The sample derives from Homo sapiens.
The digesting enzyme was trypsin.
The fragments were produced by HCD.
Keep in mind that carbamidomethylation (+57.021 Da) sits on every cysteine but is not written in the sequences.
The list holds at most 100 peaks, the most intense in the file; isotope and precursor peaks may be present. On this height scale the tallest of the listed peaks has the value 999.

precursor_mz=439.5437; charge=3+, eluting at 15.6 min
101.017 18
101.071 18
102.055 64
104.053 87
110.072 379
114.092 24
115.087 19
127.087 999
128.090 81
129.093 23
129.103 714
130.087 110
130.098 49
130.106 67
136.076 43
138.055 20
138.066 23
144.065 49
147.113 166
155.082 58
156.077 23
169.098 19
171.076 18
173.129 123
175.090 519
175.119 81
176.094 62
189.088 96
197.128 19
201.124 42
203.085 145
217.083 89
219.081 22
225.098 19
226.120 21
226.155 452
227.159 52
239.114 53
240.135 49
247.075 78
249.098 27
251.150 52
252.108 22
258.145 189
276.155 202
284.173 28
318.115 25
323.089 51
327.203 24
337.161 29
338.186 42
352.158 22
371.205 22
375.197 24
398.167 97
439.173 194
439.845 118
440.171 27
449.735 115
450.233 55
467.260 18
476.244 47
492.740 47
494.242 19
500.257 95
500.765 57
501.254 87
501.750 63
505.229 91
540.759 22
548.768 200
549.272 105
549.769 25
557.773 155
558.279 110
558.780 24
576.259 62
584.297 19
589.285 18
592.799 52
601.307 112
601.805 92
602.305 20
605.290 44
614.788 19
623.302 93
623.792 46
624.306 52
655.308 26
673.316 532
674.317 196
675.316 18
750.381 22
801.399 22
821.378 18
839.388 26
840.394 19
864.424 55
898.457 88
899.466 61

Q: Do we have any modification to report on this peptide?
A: Negative.

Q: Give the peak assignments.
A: 102.055 imm(E); 104.053 imm(M); 129.103 y1-H2O; 130.087 y1-NH3; 130.106 y1-H2O 13C; 147.113 y1; 175.090 a2; 176.094 a2 13C; 203.085 b2; 226.120 internal-PAG; 258.145 y2-H2O; 276.155 y2; 318.115 b3; 327.203 internal-TPK; 337.161 y7(2+); 398.167 internal-PAGGD; 449.735 y9(2+); 450.233 y9(2+) 13C; 500.257 y10(2+); 505.229 y5; 548.768 y11-H2O(2+); 549.272 y11-H2O(2+) 13C; 549.769 y11-H2O(2+) 13C2; 557.773 y11(2+); 558.279 y11(2+) 13C; 558.780 y11(2+) 13C2; 576.259 y6; 614.788 y12-NH3(2+); 623.302 y12(2+); 655.308 y7-H2O; 673.316 y7; 674.317 y7 13C; 675.316 y7 13C2; 801.399 y8; 898.457 y9; 899.466 y9 13C

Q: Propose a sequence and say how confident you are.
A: AMDTPKPAGGDEK
Match confidence: confident